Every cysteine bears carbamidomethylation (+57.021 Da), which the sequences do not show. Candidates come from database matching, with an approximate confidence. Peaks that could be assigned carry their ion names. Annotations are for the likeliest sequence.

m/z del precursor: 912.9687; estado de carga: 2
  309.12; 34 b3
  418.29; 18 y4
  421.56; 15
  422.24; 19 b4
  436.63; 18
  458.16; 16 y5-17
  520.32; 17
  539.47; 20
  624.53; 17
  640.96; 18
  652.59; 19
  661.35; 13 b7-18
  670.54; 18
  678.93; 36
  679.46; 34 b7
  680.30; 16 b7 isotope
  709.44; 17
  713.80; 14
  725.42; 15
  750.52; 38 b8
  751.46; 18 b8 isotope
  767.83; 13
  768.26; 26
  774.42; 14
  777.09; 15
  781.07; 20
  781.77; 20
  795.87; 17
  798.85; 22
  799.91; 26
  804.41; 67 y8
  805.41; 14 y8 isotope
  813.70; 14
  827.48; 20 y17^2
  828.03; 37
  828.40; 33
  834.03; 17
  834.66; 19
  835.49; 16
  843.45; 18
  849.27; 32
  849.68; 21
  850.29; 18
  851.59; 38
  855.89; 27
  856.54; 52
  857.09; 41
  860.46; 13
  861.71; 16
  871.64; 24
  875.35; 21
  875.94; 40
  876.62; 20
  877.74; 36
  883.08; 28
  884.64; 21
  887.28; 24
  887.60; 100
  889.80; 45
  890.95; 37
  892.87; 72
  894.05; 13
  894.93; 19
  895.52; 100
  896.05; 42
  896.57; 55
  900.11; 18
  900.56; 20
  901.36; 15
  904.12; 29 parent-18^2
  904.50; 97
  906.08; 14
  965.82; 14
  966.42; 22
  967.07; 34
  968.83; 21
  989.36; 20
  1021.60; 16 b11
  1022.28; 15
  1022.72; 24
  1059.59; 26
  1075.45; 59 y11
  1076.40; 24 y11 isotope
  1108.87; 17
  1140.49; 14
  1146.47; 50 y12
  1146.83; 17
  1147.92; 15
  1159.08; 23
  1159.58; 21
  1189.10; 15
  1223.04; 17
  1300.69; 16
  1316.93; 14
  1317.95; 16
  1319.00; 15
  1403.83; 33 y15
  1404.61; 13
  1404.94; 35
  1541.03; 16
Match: NGHLSGLASALNSQGPSSK
P(correct): 0.99
PTMs: none; Molecular formula: C75H125N25O28; Theoretical neutral mass: 1823.9126 Da; Error: +5.6 ppm; Backbone bonds with an ion: 7 of 18; Residues whose order the peaks leave open: N1-G2, S5-L7, S9-L11, N12-G15, P16-K19

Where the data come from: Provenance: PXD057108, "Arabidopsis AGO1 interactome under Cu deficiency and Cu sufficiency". Sample: Arabidopsis thaliana. The sample: strain: Col-0; material: seedlings; time: 12 days growth; extract: Strep-Tactin affinity purification of TST-AGO1 complexes. The sample was digested using trypsin. Instrument = Orbitrap Fusion; fragmentation = CID. Fragments were measured at unit resolution, so match them within 0.5 m/z.